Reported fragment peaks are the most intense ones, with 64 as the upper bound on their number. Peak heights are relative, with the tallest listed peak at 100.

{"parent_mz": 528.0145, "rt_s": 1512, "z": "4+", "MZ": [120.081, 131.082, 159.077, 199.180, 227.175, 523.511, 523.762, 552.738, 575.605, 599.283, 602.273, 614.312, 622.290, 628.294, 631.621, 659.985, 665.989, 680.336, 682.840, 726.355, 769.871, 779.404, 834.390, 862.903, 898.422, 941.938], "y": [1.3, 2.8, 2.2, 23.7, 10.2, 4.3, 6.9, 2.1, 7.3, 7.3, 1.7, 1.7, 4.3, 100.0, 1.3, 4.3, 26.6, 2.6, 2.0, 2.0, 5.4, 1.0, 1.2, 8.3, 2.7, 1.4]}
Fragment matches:
m/z 120.081: Imm-F
m/z 131.082: internal SA-CO
m/z 159.077: internal SA
m/z 199.180: a2+
m/z 227.175: b2+
m/z 523.511: prec-H2O++++
m/z 523.762: prec-NH3++++
m/z 575.605: y15+++
m/z 599.283: y16+++
m/z 614.312: y10++
m/z 628.294: y17+++
m/z 665.989: y18+++
m/z 680.336: y6+
m/z 682.840: y11++
m/z 726.355: y12++
m/z 769.871: y13++
m/z 779.404: y7+
m/z 834.390: y14++
m/z 862.903: y15++
m/z 898.422: y16++
m/z 941.938: y17++
Sequence: ILSAGESSHRYEVSGQNFK
Probability correct: 0.99
Formula: C91H141N27O31
Calculated monoisotopic mass: 2108.0287 Da
Intensity explained: 94%
Bond coverage: 11 of 18
Measured neutral mass: 2108.029 Da

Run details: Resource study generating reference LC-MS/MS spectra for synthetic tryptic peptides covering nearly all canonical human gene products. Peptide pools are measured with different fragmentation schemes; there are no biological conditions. Recorded for this sample: run type: standard. Tandem mass spectra were obtained by HCD. The sample consists of synthetic peptides.